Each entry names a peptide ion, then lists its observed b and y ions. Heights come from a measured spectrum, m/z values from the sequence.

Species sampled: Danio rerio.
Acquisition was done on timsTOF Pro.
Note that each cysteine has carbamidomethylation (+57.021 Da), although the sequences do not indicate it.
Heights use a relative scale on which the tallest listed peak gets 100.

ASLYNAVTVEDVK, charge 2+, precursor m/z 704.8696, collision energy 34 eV
246.18 49 y(2)
272.16 100 b(3)
361.21 46 y(3)
435.22 14 b(4)
490.25 40 y(4)
549.27 50 b(5)
589.32 58 y(5)
620.30 29 b(6)
690.37 62 y(6)
719.37 24 b(7)
789.44 73 y(7)
860.47 29 y(8)
974.52 63 y(9)
1048.53 42 b(10)
1250.66 15 y(11)

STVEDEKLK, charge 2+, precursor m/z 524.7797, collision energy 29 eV
260.20 5 y(2)
288.16 5 b(3)
388.29 3 y(3)
417.20 7 b(4)
517.33 25 y(4)
532.22 1 b(5)
632.36 55 y(5)
661.27 4 b(6)
761.40 100 y(6)
789.36 4 b(7)
860.47 93 y(7)
902.45 8 b(8)
961.52 8 y(8)

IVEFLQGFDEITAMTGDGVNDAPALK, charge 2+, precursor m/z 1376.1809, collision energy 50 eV
260.20 16 y(2)
331.23 5 y(3)
342.20 31 b(3)
428.29 81 y(4)
489.27 28 b(4)
499.32 100 y(5)
602.35 24 b(5)
614.35 33 y(6)
728.39 48 y(7)
730.41 97 b(6)
787.43 7 b(7)
827.46 21 y(8)
884.48 21 y(9)
934.50 11 b(8)
999.51 23 y(10)
1049.53 10 b(9)
1056.53 24 y(11)
1157.58 12 y(12)
1178.57 20 b(10)
1288.62 25 y(13)
1291.66 36 b(11)
1359.66 12 y(14)
1392.70 15 b(12)
1460.70 11 y(15)
1573.79 5 y(16)
1695.83 28 b(15)

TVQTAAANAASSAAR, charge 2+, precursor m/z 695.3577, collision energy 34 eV
317.19 26 y(3)
329.18 86 b(3)
404.23 34 y(4)
430.23 46 b(4)
491.26 79 y(5)
501.27 73 b(5)
562.29 100 y(6)
572.30 58 b(6)
633.33 37 y(7)
643.34 37 b(7)
747.37 72 y(8)
757.38 31 b(8)
818.41 96 y(9)
828.42 38 b(9)
889.45 88 y(10)
899.46 10 b(10)
960.49 44 y(11)
986.49 8 b(11)
1061.53 46 y(12)
1189.59 36 y(13)

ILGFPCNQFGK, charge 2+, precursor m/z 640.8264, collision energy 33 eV
227.18 16 b(2)
284.20 93 b(3)
351.20 15 y(3)
431.27 89 b(4)
479.26 100 y(4)
593.30 43 y(5)
753.33 79 y(6)
850.39 43 y(7)
997.46 77 y(8)
1054.48 67 y(9)
1167.56 15 y(10)